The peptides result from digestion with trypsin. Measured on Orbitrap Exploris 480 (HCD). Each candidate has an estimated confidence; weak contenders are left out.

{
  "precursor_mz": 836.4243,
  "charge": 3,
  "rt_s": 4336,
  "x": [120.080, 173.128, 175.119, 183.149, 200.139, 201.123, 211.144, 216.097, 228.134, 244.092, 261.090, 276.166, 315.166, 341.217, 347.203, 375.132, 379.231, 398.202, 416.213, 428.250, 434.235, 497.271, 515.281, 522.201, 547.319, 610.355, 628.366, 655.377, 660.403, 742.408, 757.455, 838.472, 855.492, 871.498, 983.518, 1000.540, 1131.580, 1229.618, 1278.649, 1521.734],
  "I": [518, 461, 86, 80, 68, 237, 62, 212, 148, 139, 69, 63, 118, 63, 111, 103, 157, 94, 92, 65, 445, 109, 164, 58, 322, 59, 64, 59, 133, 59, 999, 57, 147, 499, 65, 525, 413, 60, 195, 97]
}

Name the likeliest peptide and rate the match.
SISQVLNLMDQFMENPLLSATR
Confidence: 99%

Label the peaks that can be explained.
120.080 is immonium F | 173.128 is a2 | 175.119 is y1 | 183.149 is PL-CO internal | 200.139 is QV-CO internal | 201.123 is b2 | 211.144 is PL internal | 216.097 is SQ internal | 228.134 is QV internal | 244.092 is DQ internal | 261.090 is ME internal | 276.166 is y2 | 315.166 is SQV internal | 341.217 is QVL internal | 347.203 is y3 | 375.132 is MDQ internal | 379.231 is y7++ | 398.202 is b4-H2O | 416.213 is b4 | 428.250 is ISQV internal | 434.235 is y4 | 497.271 is b5-H2O | 515.281 is b5 | 522.201 is MDQF internal | 547.319 is y5 | 610.355 is b6-H2O | 628.366 is b6 | 660.403 is y6 | 742.408 is b7 | 757.455 is y7 | 838.472 is b8-NH3 | 855.492 is b8 | 871.498 is y8 | 983.518 is y9-NH3 | 1000.540 is y9 | 1131.580 is y10 | 1229.618 is b11 | 1278.649 is y11 | 1521.734 is y13

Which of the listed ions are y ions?
y1, y2, y3, y4, y5, y6, y7, y8, y9, y10, y11 and y13.